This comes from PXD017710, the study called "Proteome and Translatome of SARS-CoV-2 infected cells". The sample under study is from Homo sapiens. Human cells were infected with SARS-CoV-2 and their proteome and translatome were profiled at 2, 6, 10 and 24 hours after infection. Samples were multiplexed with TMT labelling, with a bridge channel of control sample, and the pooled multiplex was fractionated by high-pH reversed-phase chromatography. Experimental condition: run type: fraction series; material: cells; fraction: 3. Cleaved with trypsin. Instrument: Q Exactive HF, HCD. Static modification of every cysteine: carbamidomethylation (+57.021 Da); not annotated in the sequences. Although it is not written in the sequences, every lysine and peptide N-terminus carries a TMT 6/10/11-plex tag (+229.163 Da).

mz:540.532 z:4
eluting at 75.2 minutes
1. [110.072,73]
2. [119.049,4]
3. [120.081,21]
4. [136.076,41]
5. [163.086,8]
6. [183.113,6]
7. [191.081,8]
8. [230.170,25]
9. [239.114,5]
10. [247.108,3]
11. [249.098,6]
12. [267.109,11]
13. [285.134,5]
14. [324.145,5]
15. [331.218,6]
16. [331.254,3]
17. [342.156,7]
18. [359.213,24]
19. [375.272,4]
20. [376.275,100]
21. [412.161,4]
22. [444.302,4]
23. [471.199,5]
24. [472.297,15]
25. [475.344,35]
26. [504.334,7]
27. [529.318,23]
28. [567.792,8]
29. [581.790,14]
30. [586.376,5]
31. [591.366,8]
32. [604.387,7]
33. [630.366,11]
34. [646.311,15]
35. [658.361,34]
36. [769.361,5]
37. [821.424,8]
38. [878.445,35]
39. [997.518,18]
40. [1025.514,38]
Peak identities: y1 +K = 376.275 | y2 +V = 475.344 | y3 +E = 604.387 | b1 +E = 359.213 | b2 +L = 472.297 | b3 +G = 529.318 | b4 +E = 658.361 | b5 +Y = 821.424 | b6 +G = 878.445 | b7 +F = 1025.514 | b8++ +H = 581.790 | b9++ +E = 646.311 | y3-H2O = 586.376 | b11-H2O++ = 769.361 | a1 = 331.218 | a2 = 444.302 | a4 = 630.366 | a7 = 997.518 | int HE-CO = 239.114 | int HE-H2O = 249.098 | int HE = 267.109 | int FH = 285.134 | int GFH = 342.156 | int GFHE = 471.199 | imm(H) = 110.072 | imm(F) = 120.081 | imm(Y) = 136.076 | intact tag = 230.170
ID: ELGEYGFHEYTEVK
Assignment confidence: confident, 99%
Elemental formula: C94[13C]8H149N19[15N]2O30
Calculated monoisotopic mass: 2158.0988 Da
Explained intensity: 90%
Cleavages seen: 12 of 13
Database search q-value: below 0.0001
Protein's organism: Homo sapiens
Measured neutral mass: 2158.099 Da